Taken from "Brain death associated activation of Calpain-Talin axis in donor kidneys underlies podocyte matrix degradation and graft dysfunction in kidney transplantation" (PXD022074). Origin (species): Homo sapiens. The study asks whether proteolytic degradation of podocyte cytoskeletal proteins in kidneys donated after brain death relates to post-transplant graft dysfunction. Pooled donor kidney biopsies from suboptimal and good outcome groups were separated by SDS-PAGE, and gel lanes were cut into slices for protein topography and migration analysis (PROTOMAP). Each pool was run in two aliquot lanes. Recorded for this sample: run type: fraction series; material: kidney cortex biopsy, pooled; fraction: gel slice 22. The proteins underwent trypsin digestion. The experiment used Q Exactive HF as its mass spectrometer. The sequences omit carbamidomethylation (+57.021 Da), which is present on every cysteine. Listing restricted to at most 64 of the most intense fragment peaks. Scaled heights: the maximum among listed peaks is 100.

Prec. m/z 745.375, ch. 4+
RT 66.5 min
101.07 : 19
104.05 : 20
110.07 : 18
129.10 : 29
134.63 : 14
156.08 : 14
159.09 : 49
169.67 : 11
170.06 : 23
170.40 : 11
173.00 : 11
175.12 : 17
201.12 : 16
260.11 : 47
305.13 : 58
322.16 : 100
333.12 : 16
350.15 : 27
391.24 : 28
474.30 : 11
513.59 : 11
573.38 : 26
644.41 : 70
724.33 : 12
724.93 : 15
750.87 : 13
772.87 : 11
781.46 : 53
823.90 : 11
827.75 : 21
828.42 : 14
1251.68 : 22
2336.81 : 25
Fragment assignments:
101.07  Imm-Q
104.05  Imm-M
110.07  Imm-H
159.09  Imm-W
175.12  y1
201.12  internal VT
260.11  internal MQ
322.16  a2
350.15  b2
391.24  y7^2
474.30  y4
573.38  y5
644.41  y6
781.46  y7
Possible identities:
1) WYMQFDDDEKQKLIEEVHAVVTVR (0.90)
Modified residues: none
Chemical formula: C134H204N34O41S
Theoretical neutral mass: 2977.4644 Da
Explained intensity: 60%
Organism: Homo sapiens
Observed mass: 2977.471 Da
Residues the ladder does not order: W1-Y2, M3-V17, V21-V23